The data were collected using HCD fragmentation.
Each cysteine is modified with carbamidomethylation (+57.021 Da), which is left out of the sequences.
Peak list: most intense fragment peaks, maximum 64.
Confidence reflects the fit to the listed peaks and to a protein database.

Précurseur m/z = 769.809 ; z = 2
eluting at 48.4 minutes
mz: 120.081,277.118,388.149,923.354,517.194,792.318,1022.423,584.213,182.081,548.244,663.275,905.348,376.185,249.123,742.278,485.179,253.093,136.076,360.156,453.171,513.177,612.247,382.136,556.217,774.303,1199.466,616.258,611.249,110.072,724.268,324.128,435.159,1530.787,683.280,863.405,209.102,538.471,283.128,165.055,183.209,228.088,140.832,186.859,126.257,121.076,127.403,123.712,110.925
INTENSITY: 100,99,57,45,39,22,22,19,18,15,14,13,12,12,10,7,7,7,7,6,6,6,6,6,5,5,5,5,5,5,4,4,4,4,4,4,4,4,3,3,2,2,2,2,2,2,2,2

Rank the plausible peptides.
[Gln->pyro-Glu]-QEFEVMEDHAGTY
Confidence in the match: almost certain

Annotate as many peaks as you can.
110.072 imm(H); 120.081 imm(F); 136.076 imm(Y); 182.081 y1; 209.102 int HA; 249.123 int EF-CO; 253.093 int DH; 277.118 int EF; 283.128 y2; 324.128 int DHA; 360.156 a3; 376.185 int FEV; 382.136 int EDH; 388.149 b3; 453.171 y8-H2O++; 513.177 int MEDH; 517.194 b4; 548.244 y5; 616.258 b5; 663.275 y6; 774.303 y7-H2O; 792.318 y7; 905.348 y8-H2O; 923.354 y8; 1022.423 y9; 1199.466 b10

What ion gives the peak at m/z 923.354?
The ion y8 accounts for m/z 923.354: the last 8 residues (MEDHAGTY), charge 1+.

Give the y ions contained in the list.
y1, y2, y5, y6, y7, y8 and y9.

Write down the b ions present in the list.
b3, b4, b5 and b10.

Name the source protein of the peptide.
Microtubule-associated protein tau (MAPT, P10636), residues 6 to 18.